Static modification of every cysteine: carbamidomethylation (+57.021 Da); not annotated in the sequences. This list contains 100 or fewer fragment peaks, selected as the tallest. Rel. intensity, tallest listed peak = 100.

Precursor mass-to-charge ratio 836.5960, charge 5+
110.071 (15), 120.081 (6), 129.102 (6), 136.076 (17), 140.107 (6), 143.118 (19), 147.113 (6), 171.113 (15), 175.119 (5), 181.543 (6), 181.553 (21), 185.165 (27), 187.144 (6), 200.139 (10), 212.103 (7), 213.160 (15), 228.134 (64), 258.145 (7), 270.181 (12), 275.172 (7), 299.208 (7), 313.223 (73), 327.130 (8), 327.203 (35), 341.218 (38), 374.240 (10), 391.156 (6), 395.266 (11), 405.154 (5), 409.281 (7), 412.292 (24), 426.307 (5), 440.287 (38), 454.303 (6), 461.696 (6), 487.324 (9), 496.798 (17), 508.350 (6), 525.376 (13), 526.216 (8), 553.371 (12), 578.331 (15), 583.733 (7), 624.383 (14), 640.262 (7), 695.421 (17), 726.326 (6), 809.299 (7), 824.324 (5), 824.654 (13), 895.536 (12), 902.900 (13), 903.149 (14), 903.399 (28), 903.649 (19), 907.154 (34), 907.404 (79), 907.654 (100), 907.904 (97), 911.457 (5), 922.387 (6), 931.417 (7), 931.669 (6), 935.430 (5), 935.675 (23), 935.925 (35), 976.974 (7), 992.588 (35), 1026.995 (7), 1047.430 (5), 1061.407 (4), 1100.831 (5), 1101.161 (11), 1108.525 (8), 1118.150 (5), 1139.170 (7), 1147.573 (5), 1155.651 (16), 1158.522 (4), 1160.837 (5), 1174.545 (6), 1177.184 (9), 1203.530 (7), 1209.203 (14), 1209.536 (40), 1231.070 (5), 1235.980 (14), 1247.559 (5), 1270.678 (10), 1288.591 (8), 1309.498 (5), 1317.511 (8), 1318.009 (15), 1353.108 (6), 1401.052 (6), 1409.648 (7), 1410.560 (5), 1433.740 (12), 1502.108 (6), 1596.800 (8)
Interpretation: LGGIVLPNDGQCHLEN(deam)NMYTMSHYYDYPSIAHLVQK
Reliability: 80%
Lower-ranked matches: LGGIVLPNDGQCHLENN(deam)MYTMSHYYDYPSIAHLVQK [10%]
Positional isomers that this scan does not fully resolve.
Species: Homo sapiens
Peak assignments, assuming the first: imm(H) at 110.071, y1-H2O at 129.102, imm(Y) at 136.076, a2 at 143.118, y1 at 147.113, b2 at 171.113, a3 at 200.139, b3 at 228.134, y2-NH3 at 258.145, int GIV at 270.181, y2 at 275.172, a4 at 313.223, int PND at 327.130, int GGIV at 327.203, b4 at 341.218, y3 at 374.240, a5 at 412.292, b5 at 440.287, y4 at 487.324, y9(2+) at 496.798, a6 at 525.376, b6 at 553.371, y10(2+) at 578.331, y5 at 624.383, y6 at 695.421, y8 at 895.536, y9 at 992.588, y17(2+) at 1026.995, y27(3+) at 1100.831, y27(3+)+i at 1101.161, y18(2+) at 1108.525, y28(3+) at 1139.170, y10 at 1155.651, y29(3+) at 1177.184, y30(3+) at 1209.536, y20(2+) at 1231.070, y11 at 1270.678, y21(2+) at 1288.591, y22(2+) at 1353.108, y23(2+) at 1409.648, y12 at 1433.740, y13 at 1596.800

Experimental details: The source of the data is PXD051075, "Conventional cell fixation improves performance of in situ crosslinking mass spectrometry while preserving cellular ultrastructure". Species in the dataset: Escherichia coli and Homo sapiens. Experimental condition: strain: A549; material: cells; treatment: 4% formaldehyde fixation; dose: 1 mM labeling reagent; time: 30 min labeling; medium: Ham's F-12K with 10% FBS. The digest was prepared with trypsin. Instrument and fragmentation method: Orbitrap Eclipse, HCD.